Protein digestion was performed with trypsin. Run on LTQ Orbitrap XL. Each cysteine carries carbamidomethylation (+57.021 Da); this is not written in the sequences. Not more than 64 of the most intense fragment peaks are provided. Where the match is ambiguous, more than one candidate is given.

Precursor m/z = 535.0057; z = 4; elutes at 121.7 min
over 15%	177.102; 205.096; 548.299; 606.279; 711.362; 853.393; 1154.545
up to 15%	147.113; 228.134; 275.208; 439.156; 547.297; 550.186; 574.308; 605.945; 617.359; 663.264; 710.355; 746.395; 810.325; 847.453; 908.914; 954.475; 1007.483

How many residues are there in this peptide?
18 residues in total.

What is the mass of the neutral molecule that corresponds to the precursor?
Computed: 2135.994 Da. Method: (m/z − 1.00728) × 4.

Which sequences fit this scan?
{"GFVQDDAHIFCTEDQVKK": 0.99}

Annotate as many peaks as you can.
  147.113 y(1)
  275.208 y(2)
  617.359 y(5)
  746.395 y(6)
  847.453 y(7)
  1007.483 y(8)
  1154.545 y(9)
  853.393 y(14) 2+
  205.096 b(2)
  908.914 y(15)-NH3 2+
  177.102 a(2)
  228.134 internal VQ
  439.156 internal DDAH

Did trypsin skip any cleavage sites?
1; cleavage was missed after K17.

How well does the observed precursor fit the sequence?
The expected m/z is 535.0059, making the error -0.4 ppm.

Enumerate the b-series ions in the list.
b2.

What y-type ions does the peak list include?
y1, y2, y5, y6, y7, y8, y9 and y14.